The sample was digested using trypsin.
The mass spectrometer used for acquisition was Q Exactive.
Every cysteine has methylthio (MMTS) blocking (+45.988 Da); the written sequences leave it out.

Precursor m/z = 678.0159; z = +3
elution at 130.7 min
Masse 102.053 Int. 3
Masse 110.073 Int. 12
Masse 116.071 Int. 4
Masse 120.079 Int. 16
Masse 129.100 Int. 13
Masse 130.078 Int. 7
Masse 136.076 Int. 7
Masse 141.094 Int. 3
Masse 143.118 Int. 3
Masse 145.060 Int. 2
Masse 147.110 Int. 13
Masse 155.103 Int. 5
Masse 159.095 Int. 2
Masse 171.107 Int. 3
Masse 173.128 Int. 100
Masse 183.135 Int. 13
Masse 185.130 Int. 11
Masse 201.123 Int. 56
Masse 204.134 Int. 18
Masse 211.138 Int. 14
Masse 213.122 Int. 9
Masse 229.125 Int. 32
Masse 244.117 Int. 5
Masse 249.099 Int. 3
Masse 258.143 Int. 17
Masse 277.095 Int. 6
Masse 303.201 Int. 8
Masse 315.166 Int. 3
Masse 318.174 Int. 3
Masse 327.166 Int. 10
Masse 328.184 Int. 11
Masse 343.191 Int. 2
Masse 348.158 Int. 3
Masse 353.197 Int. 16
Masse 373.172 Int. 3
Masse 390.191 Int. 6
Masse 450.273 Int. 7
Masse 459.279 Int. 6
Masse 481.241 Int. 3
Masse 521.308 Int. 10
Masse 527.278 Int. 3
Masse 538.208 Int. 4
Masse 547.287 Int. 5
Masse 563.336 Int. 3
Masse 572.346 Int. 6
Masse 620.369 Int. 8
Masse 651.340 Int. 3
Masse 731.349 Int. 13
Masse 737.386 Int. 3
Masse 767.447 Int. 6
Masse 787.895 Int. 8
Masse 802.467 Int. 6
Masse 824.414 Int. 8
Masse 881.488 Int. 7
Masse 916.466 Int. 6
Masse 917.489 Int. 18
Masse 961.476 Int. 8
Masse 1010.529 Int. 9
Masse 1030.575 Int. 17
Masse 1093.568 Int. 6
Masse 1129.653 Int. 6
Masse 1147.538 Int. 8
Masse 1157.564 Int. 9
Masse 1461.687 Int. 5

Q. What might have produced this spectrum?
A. SLSGLLSNLDAHSSFLNEK
Reliability: 0.99
Other candidates: none

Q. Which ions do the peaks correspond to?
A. 110.073 H immonium; 120.079 F immonium; 145.060 int SG; 147.110 y1; 173.128 a2; 201.123 b2; 258.143 y2-H2O; 315.166 int LSN; 327.166 b4-H2O; 373.172 y3-NH3; 390.191 y3; 481.241 y8(2+); 731.349 y13(2+); 737.386 y6; 787.895 y14(2+); 824.414 y7; 916.466 y17(2+); 961.476 y8; 1147.538 y10; 1461.687 y13

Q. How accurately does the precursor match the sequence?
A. Error -0.7 ppm vs. calculated m/z 678.0164.

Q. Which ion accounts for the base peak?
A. Peak m/z 173.128 -> a2: the first 2 residues (SL), charge 1+, minus CO.

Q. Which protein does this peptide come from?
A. S41 family peptidase (FZK63_06595, A0A5Y8W3Z5), residues 77 to 95 (shared; other genes: 28).